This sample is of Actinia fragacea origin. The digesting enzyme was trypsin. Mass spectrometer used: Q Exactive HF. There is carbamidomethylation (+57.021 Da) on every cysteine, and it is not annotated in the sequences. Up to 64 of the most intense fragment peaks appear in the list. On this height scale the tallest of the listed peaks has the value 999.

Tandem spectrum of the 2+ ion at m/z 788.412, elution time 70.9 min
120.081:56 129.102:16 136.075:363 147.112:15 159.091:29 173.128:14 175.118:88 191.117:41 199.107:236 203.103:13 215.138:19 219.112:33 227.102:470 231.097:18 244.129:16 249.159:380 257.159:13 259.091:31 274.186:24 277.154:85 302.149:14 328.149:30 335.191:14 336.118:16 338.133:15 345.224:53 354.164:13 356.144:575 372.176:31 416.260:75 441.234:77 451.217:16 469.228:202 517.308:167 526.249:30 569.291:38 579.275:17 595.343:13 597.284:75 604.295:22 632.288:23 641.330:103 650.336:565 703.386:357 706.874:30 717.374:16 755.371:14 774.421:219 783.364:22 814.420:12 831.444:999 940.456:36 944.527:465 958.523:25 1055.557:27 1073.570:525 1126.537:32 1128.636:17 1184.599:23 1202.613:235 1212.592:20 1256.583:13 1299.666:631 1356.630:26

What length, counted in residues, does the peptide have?
14 amino acid residues.

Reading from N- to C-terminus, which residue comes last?
Arginine (R)

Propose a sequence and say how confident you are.
YLPEELGAWTAAVR (99%)

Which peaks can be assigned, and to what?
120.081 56 unknown
129.102 16 unknown
136.075 363 Y immonium
147.112 15 unknown
159.091 29 W immonium
173.128 14 unknown
175.118 88 y1
191.117 41 unknown
199.107 236 internal PE-CO
203.103 13 unknown
215.138 19 unknown
219.112 33 unknown
227.102 470 internal PE
231.097 18 internal EE-CO
244.129 16 internal TAA
249.159 380 a2
257.159 13 y2-NH3
259.091 31 internal EE
274.186 24 y2
277.154 85 b2
302.149 14 unknown
328.149 30 unknown
335.191 14 unknown
336.118 16 unknown
338.133 15 internal PEE-H2O
345.224 53 y3
354.164 13 internal EEL-H2O
356.144 575 internal PEE
372.176 31 internal EEL
416.260 75 y4
441.234 77 unknown
451.217 16 unknown
469.228 202 internal LPEE
517.308 167 y5
526.249 30 internal PEELG
569.291 38 unknown
579.275 17 unknown
595.343 13 unknown
597.284 75 internal PEELGA
604.295 22 a5
632.288 23 b5
641.330 103 y12-H2O 2+
650.336 565 y12 2+
703.386 357 y6
706.874 30 y13 2+
717.374 16 unknown
755.371 14 unknown
774.421 219 y7
783.364 22 unknown
814.420 12 y8-NH3
831.444 999 y8
940.456 36 unknown
944.527 465 y9
958.523 25 unknown
1055.557 27 y10-H2O
1073.570 525 y10
1126.537 32 unknown
1128.636 17 unknown
1184.599 23 y11-H2O
1202.613 235 y11
1212.592 20 unknown
1256.583 13 unknown
1299.666 631 y12
1356.630 26 unknown

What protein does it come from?
Uncharacterized protein LOC116306116 (LOC116306116, A0A6P8IXB5, Actinia tenebrosa), residues 219 to 232.

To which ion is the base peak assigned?
At m/z 831.444: y8, corresponding to the last 8 residues (GAWTAAVR), charge 1+.

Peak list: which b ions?
b2 and b5.

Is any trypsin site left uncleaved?
No, none.